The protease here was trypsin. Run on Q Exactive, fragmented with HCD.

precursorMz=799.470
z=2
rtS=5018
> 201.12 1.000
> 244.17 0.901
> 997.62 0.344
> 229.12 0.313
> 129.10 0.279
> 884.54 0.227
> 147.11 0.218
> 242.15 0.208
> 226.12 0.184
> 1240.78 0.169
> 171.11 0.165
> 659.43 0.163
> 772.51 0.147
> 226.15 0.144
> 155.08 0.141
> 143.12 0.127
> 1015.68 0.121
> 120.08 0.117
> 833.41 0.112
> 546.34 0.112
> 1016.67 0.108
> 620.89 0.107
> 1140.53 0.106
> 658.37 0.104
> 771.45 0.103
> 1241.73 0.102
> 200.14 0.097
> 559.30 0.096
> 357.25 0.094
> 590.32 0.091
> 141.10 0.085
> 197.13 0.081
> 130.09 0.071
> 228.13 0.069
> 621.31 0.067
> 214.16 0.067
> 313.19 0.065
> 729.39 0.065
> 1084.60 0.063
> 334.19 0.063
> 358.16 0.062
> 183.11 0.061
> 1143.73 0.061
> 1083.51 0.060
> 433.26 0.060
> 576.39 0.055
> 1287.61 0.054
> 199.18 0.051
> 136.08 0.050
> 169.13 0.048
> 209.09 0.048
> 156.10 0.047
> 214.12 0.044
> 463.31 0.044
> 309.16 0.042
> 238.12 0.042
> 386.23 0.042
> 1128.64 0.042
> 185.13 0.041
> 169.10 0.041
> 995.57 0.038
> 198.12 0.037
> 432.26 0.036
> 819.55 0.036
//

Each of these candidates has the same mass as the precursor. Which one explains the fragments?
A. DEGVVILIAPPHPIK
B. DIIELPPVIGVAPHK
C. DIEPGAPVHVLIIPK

The answer is C, DIEPGAPVHVLIIPK. How many b and y ions does each candidate match? 2 for A, 2 for B and 9 for C.

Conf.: 0.99
Assignments: 129.10 = y1-H2O+ | 130.09 = y1-NH3+ | 147.11 = y1+ | 201.12 = a2+ | 226.12 = internal PGA | 226.15 = y2-H2O+ | 229.12 = b2+ | 244.17 = y2+ | 334.19 = internal PVH | 357.25 = y3+ | 358.16 = b3+ | 433.26 = internal PVHV | 463.31 = internal HVLI | 546.34 = internal PVHVL | 559.30 = internal PGAPVH | 620.89 = y12++ | 819.55 = y7+ | 1143.73 = y11+ | 1240.78 = y12+
Likely also present: VAAAFGSYGWSGEAVK, 2+, precursor 800.39. Ions: 171.11 = b2+ | 242.15 = b3+ | 313.19 = b4+ | 590.32 = y6+ | 833.41 = y8+ | 1083.51 = y10+ | 1140.53 = y11+ | 1287.61 = y12+